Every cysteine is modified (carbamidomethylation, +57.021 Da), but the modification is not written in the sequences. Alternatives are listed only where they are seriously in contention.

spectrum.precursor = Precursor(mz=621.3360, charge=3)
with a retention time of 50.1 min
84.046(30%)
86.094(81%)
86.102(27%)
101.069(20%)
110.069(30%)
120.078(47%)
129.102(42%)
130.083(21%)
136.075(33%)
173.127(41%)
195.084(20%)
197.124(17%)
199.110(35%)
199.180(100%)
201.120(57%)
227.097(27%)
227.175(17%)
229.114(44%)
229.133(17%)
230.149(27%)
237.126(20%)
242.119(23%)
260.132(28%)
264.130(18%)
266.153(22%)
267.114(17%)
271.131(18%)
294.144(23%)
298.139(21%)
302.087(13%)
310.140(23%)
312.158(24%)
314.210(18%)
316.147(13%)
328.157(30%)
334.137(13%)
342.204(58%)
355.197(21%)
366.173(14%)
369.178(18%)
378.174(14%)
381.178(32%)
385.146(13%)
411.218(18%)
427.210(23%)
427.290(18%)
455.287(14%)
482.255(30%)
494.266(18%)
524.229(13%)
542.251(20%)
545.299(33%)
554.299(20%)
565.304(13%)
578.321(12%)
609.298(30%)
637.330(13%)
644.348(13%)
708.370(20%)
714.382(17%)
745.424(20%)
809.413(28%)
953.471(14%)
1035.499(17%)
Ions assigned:
m/z 294.144: y2
m/z 494.266: y4
m/z 609.298: y5
m/z 708.370: y6
m/z 809.413: y7
m/z 1035.499: y9
m/z 227.175: b2
m/z 342.204: b3
m/z 455.287: b4
m/z 129.102: y1-H2O
m/z 230.149: y2-CH4SO
m/z 199.180: a2
m/z 314.210: a3
m/z 427.290: a4
m/z 542.251: internal PETVD
m/z 84.046: imm. E-H2O
m/z 86.094: imm. L/I
Peptide: LIDIISATPETVDSLM[Oxidation]K (confidence 0.99)
Modified residues: oxidation on M16; Mass error: +5.8 ppm; Share of listed intensity explained: 34%; Bonds covered: 9 of 16; Protein match: Small ribosomal subunit protein uS10 (rpsJ, P66328); Protein positions: 71-87; Taxon: Helicobacter pylori; Residues the ladder does not order: I5-T8, P9-E10, S14-L15, M16-K17

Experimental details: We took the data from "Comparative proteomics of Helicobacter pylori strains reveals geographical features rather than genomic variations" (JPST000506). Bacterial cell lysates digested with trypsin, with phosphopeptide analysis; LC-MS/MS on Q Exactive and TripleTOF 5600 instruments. Proteins were digested with trypsin.